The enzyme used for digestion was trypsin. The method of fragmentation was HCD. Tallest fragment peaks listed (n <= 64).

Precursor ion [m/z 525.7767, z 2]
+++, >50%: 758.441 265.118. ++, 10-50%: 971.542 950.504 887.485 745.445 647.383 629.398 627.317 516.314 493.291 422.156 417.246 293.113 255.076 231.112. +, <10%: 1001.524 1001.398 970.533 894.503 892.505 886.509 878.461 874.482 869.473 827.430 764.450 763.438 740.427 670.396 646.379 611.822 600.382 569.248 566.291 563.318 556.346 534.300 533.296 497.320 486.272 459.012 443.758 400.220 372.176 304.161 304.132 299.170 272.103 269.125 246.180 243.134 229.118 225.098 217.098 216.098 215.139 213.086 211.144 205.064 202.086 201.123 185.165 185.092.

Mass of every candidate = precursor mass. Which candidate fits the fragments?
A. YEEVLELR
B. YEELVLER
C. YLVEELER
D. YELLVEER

YEELVLER, option B. b and y ions with a match: 6 for A, 8 for B, 3 for C and 4 for D.

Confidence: 0.99
Fragment assignments:
215.139 EL-CO internal
243.134 EL internal
265.118 a2
293.113 b2
304.161 y2
372.176 EEL internal
400.220 y3-NH3
417.246 y3
422.156 b3
516.314 y4
629.398 y5
740.427 y6-H2O
758.441 y6
869.473 y7-H2O
887.485 y7
Probable co-eluting peptide: VGM(ox)VLEGTVK, 2+, precursor 524.79. Ions: y2 246.180, b3 304.132, y5 533.296, y6 646.379, y7 745.445